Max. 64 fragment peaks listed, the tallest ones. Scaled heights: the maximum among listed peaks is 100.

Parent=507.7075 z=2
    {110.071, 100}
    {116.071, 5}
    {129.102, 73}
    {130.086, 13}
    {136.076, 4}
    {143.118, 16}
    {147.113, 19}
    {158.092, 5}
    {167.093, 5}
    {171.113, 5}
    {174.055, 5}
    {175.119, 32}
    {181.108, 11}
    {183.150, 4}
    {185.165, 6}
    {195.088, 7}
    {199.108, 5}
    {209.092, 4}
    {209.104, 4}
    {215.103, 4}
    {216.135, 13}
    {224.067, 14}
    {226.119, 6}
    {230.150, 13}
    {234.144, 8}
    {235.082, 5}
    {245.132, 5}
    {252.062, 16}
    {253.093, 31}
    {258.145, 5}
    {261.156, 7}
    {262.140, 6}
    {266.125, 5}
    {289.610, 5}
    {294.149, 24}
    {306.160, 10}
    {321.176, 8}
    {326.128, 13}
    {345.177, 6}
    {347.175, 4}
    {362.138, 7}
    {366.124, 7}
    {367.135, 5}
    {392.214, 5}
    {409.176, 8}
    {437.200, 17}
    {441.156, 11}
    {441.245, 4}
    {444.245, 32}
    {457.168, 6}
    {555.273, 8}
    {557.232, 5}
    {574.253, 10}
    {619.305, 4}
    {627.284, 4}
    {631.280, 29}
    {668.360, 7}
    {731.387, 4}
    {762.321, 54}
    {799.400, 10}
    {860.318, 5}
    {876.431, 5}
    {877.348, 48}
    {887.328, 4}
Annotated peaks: y1 175.12; y2 306.16; y3 437.20; y4 574.25; y5 631.28; y6 762.32; y7 877.35; b2 253.09; b4 441.16; b5++ 289.61; y1-NH3 158.09; y4-NH3 557.23; y7-NH3 860.32; b2-H2O 235.08; b3-H2O 366.12; GH-CO internal 167.09; GH internal 195.09; MGH internal 326.13; MGHM internal 457.17; imm H 110.07
What it could be:
1) HDMGHMMR [confident]
Modifications: none
Elemental formula: C39H63N15O11S3
Error: +1.1 ppm
Bond coverage: 7 of 7
Protein: Fibronectin (FN1, P02751)
Location: 488-495
Species: Homo sapiens
Precursor neutral mass: 1013.400 Da
Stretches of unproven order: none

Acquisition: Derived from Homo sapiens. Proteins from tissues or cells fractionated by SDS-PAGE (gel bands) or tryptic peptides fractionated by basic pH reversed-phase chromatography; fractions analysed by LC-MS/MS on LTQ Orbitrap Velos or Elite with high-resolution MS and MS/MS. Which fragmentation method? HCD.